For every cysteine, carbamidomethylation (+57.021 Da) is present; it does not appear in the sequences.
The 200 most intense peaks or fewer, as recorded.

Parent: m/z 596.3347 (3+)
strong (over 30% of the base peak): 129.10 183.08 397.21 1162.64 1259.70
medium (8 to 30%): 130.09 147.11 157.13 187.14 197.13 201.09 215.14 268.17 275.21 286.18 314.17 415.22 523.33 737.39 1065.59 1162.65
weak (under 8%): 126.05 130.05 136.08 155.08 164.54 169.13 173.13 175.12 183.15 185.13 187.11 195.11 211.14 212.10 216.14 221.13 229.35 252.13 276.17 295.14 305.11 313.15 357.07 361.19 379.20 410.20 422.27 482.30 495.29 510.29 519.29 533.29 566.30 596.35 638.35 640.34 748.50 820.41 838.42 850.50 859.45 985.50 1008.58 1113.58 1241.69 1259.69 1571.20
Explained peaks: 147.11 [y_1] | 275.21 [y_2] | 422.27 [y_3] | 523.33 [y_4] | 638.35 [y_5] | 850.50 [y_7] | 1008.58 [y_9] | 1065.59 [y_10] | 533.29 [y_10++] | 1162.65 [y_11] | 1259.70 [y_12] | 130.05 [b_1] | 201.09 [b_2] | 314.17 [b_3] | 415.22 [b_4] | 129.10 [y_1-H2O] | 130.09 [y_1-NH3] | 1241.69 [y_12-H2O] | 183.08 [b_2-H2O] | 397.21 [b_4-H2O] | 510.29 [b_5-H2O] | 286.18 [a_3] | 155.08 [int PG] | 157.13 [int AI-CO] | 183.15 [int IP-CO] | 185.13 [int AI] | 187.14 [int IT-CO] | 195.11 [int PP] | 197.13 [int IT-H2O] | 211.14 [int IP] | 212.10 [int PGG] | 215.14 [int IT] | 276.17 [int FK] | 313.15 [int PGGT] | 410.20 [int PPGGT] | 216.14 [int IT iso1]
Putative peptide: (+42.01)-SAITIPPGGTIVDTFKK - high
Formula: C82H135N19O25; Calculated mass: 1785.9877 Da; Error: -3.0 ppm; Matched intensity: 77%; Bond coverage: 14 of 16; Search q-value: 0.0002; From protein: Glycolipid transfer protein domain-containing protein (BJF96_g5404, A0A2J8CS32); Protein positions: 2-18; Organism: Verticillium dahliae; Precursor neutral mass: 1785.982 Da; Order taken from the database: G9-T10, I11-V12

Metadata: The biological source of the sample is Verticillium dahliae JR2. The enzyme used for digestion was trypsin. The experiment used Q Exactive HF as its mass spectrometer. Fragment peaks have been charge-reduced to 1+ wherever their charge could be determined.